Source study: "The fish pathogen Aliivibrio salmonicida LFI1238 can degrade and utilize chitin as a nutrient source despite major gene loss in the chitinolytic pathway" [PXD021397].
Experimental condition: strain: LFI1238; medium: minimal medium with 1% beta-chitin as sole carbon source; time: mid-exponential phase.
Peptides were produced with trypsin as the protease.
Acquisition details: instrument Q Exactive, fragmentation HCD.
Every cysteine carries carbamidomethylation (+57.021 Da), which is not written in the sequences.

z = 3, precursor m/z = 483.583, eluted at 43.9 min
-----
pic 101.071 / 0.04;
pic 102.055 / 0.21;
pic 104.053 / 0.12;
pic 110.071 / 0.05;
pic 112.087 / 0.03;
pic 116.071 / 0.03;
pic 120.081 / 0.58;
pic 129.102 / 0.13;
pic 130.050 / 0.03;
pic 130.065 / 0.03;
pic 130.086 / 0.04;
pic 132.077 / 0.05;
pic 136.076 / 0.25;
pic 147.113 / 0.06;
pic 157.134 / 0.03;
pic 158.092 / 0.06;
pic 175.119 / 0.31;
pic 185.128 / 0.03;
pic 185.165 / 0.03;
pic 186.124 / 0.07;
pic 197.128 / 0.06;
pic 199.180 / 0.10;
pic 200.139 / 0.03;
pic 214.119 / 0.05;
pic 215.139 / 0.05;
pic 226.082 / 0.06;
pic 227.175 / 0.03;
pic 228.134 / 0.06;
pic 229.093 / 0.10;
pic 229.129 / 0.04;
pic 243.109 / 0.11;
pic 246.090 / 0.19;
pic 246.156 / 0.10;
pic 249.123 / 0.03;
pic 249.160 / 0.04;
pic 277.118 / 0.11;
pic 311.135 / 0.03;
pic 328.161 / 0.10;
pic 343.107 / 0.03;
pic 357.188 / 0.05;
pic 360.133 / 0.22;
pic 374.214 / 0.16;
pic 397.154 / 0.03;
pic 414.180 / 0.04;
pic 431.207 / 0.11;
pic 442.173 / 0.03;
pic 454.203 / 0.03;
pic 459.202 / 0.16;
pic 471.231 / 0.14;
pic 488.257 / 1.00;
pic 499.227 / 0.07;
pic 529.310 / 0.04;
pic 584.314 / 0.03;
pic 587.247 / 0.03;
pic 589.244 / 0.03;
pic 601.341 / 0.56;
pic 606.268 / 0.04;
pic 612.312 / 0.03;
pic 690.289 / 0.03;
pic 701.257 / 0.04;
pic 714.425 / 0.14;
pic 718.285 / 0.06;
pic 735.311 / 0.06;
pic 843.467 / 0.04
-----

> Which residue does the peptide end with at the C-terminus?
That is arginine (R).

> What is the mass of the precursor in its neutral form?
Applying (m/z − 1.00728) × 3 yields 1447.727 Da.

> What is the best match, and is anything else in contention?
MNNVFEIINQAR [almost certain, 99%]

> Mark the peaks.
m/z 101.071: immonium Q
m/z 102.055: immonium E
m/z 104.053: immonium M
m/z 112.087: immonium R-NH3
m/z 120.081: immonium F
m/z 158.092: y_1-NH3
m/z 175.119: y_1
m/z 186.124: int(NV-CO)
m/z 199.180: int(II-CO)
m/z 200.139: int(IN-CO)
m/z 214.119: int(NV)
m/z 227.175: int(II)
m/z 228.134: int(IN)
m/z 229.093: int(NN)
m/z 229.129: y_2-NH3
m/z 243.109: int(NQ)
m/z 246.090: b_2
m/z 246.156: y_2
m/z 249.123: int(FE-CO)
m/z 277.118: int(FE)
m/z 328.161: int(NNV)
m/z 343.107: b_3-NH3
m/z 357.188: y_3-NH3
m/z 360.133: b_3
m/z 374.214: y_3
m/z 431.207: a_4
m/z 442.173: b_4-NH3
m/z 459.202: b_4
m/z 471.231: y_4-NH3
m/z 488.257: y_4
m/z 584.314: y_5-NH3
m/z 589.244: b_5-NH3
m/z 601.341: y_5
m/z 606.268: b_5
m/z 714.425: y_6
m/z 718.285: b_6-NH3
m/z 735.311: b_6
m/z 843.467: y_7

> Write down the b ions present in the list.
b2, b3, b4, b5 and b6.

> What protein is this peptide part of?
Pole-localizer protein TmaR (tmaR, B6ERM4), residues 1 to 12.

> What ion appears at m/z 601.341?
Ion y_5 is the peak at m/z 601.341: the last 5 residues (INQAR), charge 1+.